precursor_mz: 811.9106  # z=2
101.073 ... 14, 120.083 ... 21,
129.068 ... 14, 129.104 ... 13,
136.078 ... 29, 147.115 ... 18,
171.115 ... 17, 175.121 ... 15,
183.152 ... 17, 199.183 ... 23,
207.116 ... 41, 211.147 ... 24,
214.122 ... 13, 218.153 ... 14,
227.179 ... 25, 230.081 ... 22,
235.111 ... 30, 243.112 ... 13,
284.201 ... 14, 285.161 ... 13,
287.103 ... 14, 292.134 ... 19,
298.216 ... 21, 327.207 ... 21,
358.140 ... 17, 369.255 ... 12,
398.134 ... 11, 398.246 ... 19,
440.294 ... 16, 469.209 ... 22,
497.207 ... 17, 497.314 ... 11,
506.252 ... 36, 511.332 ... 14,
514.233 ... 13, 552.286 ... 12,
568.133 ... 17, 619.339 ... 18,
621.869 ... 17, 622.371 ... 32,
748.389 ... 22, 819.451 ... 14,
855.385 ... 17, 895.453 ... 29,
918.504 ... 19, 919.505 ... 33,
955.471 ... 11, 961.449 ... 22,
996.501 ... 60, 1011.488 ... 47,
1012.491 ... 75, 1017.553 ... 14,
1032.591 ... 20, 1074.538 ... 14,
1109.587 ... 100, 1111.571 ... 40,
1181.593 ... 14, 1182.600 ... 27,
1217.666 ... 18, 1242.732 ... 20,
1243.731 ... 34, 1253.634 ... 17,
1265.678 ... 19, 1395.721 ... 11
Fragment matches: y1 at 147.115 | y4 at 506.252 | y5 at 619.339 | y6 at 748.389 | y7 at 895.453 | y8 at 996.501 | y9 at 1109.587 | y11 at 1265.678 | b2 at 129.068 | b3 at 243.112 | b4 at 358.140 | b6 at 514.233 | y1-H2O at 129.104 | b5-NH3 at 398.134 | b6-NH3 at 497.207 | a2 at 101.073 | int(NDG) at 287.103 | Imm-F at 120.083
Shortlist:
1) GANDGVLTFEITEEK (99%)
Mods: none | Molecular formula: C70H111N17O27 | Calculated monoisotopic mass: 1621.7835 Da | Matched intensity: 31% | Bond coverage: 10 of 14 | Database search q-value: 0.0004 | Species: Carnobacterium divergens | Order taken from the database: G1-A2, G5-V6, T12-E14
Probably co-isolated: LLAAAAVGVTSDTFER (2+, m/z 810.95): y1 at 175.121 | b2 at 227.179 | b3 at 298.216 | b4 at 369.255 | b5 at 440.294 | b6 at 511.332 | y4 at 552.286 | y9 at 1011.488 | y11 at 1181.593

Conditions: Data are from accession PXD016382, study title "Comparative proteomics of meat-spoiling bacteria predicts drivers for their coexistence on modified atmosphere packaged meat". Recorded for this sample: material: bacterial cells; medium: meat simulation medium; time: exponential growth phase. Proteins were proteolysed with trypsin. Acquisition: HCD on Q Exactive HF-X.